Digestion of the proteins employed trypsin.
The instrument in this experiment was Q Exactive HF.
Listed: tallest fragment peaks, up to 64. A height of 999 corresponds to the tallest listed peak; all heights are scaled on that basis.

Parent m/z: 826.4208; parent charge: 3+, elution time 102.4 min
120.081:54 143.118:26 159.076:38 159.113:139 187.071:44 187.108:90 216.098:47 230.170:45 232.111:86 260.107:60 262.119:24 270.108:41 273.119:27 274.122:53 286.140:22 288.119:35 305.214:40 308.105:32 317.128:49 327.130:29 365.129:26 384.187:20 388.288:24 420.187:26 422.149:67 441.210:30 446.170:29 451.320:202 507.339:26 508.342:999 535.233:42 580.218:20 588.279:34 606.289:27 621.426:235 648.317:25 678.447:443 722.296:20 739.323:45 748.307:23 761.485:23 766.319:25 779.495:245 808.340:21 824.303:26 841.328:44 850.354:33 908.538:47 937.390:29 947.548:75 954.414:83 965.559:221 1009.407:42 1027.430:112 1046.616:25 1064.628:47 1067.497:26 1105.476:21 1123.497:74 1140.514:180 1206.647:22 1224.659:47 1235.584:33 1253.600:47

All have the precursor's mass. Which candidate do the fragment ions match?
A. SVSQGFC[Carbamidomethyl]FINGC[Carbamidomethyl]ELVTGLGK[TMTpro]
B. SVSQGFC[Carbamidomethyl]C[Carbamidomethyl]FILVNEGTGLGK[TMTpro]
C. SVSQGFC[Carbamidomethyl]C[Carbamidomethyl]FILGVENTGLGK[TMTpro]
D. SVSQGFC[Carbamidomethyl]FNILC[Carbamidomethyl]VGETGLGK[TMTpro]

Answer: D

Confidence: near certain
Annotation: 120.081: imm. F | 159.076: internal TG | 159.113: a2 | 187.071: internal GE | 187.108: b2 | 216.098: internal SQ | 232.111: internal C[Carbamidomethyl]V-CO | 260.107: internal C[Carbamidomethyl]V | 262.119: internal FN | 270.108: internal GET-H2O | 273.119: internal SQG | 274.122: internal LC[Carbamidomethyl] | 286.140: internal VGE | 288.119: internal GET | 305.214: tag ion | 308.105: internal FC[Carbamidomethyl] | 317.128: internal C[Carbamidomethyl]VG | 365.129: internal GFC[Carbamidomethyl] | 384.187: b4-H2O | 420.187: internal SQGF | 422.149: internal C[Carbamidomethyl]FN | 441.210: b5-H2O | 446.170: internal C[Carbamidomethyl]VGE | 451.320: y1 | 508.342: y2 | 535.233: internal C[Carbamidomethyl]FNI | 588.279: b6-H2O | 606.289: b6 | 621.426: y3 | 678.447: y4 | 748.307: b7-H2O | 761.485: y5-H2O | 766.319: b7 | 779.495: y5 | 908.538: y6 | 947.548: y7-H2O | 965.559: y7 | 1027.430: b9 | 1046.616: y8-H2O | 1064.628: y8 | 1123.497: b10-NH3 | 1140.514: b10 | 1206.647: y9-H2O | 1224.659: y9 | 1235.584: b11-H2O | 1253.600: b11